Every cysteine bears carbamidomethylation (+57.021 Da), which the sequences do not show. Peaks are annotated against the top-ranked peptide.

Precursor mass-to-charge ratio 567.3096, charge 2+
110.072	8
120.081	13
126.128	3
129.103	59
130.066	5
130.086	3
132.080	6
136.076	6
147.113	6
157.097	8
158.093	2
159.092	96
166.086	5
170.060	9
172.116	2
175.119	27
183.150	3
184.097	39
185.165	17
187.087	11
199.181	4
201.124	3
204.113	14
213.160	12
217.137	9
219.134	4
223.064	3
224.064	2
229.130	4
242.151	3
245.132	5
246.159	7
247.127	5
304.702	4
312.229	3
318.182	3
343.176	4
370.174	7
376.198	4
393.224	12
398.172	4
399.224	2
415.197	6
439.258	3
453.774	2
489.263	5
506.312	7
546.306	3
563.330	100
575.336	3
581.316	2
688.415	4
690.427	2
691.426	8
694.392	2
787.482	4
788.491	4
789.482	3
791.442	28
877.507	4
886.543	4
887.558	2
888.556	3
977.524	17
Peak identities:
175.12: y1 +R
246.16: y2 +A
393.22: y3 +F
506.31: y4 +L
563.33: y5 +G
791.44: y6 +K[Succinyl]
977.52: y7 +W
489.26: y7++
157.10: b2 +GV
343.18: b3 +W
158.09: y1-NH3
229.13: y2-NH3
376.20: y3-NH3
546.31: y5-NH3
129.10: a2
318.18: internal-GLF
399.22: internal-K[Succinyl]GL
415.20: internal-WK[Succinyl]
120.08: F immonium
159.09: W immonium
Candidate: GVWK[Succinyl]GLFAR [99%]
Modified residues: succinylation on K4 | Formula: C54H80N14O13 | Precursor error: +1.5 ppm | Matched intensity: 61% | Cleavages seen: 7 of 8 | Precursor neutral mass: 1132.605 Da | Stretches of unproven order: G1-V2

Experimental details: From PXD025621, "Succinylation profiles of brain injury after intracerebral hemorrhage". Organism of origin: Mus musculus. The study asks how lysine succinylation of brain proteins changes after intracerebral hemorrhage in mice. Hemorrhage was induced by collagenase injection into the left striatum, with saline-injected sham controls. Brain tissue was taken 3 days later for label-free quantitative succinylproteomics, with three biological replicates per group. Experimental condition: strain: C57BL/6; material: brain tissue; treatment: sham (saline injection); time: 3 days after surgery; extract: succinyllysine-enriched peptides. The peptides result from digestion with trypsin. Spectra from Q Exactive HF, fragmentation method HCD.